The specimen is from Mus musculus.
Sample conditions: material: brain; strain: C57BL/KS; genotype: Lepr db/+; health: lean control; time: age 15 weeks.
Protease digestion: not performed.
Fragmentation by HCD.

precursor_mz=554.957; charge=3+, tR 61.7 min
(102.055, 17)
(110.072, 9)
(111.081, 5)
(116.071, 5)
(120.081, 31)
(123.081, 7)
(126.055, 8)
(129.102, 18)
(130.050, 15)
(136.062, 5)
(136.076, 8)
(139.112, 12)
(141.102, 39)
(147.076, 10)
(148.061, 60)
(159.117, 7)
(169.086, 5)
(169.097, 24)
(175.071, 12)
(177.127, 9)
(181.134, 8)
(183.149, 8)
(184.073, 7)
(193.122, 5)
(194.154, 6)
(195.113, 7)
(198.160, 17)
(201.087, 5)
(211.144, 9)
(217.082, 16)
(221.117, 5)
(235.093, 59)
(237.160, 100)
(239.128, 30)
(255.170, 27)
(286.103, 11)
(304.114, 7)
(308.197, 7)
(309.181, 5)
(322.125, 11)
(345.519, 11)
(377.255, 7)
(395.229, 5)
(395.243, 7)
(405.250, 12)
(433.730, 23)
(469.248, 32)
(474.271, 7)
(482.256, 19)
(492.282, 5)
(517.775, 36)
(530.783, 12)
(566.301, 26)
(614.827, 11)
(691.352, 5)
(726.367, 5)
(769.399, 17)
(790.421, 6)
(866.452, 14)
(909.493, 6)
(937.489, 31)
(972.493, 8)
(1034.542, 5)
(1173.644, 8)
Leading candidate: APPGRPDVFPPPLSSE (0.99)
PTMs: none
Formula: C76H115N19O23
Calculated monoisotopic mass: 1661.8413 Da
Intensity explained: 53%
Cleavages seen: 10 of 15
Source protein: Neurosecretory protein VGF (Vgf, Q0VGU4)
Organism: Mus musculus
Neutral mass: 1661.849 Da
Fragment assignments:
| m/z | ion |
|---|---|
| 102.055 | immonium E |
| 120.081 | immonium F |
| 130.050 | y1-H2O |
| 141.102 | a2 |
| 147.076 | SS-CO internal |
| 148.061 | y1 |
| 169.097 | b2 |
| 175.071 | SS internal |
| 183.149 | PL-CO internal |
| 195.113 | PP internal |
| 211.144 | PL internal |
| 217.082 | y2-H2O |
| 235.093 | y2 |
| 304.114 | y3-H2O |
| 308.197 | PPL internal |
| 322.125 | y3 |
| 395.229 | PPLS internal |
| 405.250 | PPPL internal |
| 469.248 | b9++ |
| 492.282 | PPPLS internal |
| 517.775 | b10++ |
| 566.301 | b11++ |
| 614.827 | b12++ |
| 691.352 | b7 |
| 726.367 | y7 |
| 790.421 | b8 |
| 909.493 | a9 |
| 937.489 | b9 |
| 1034.542 | b10 |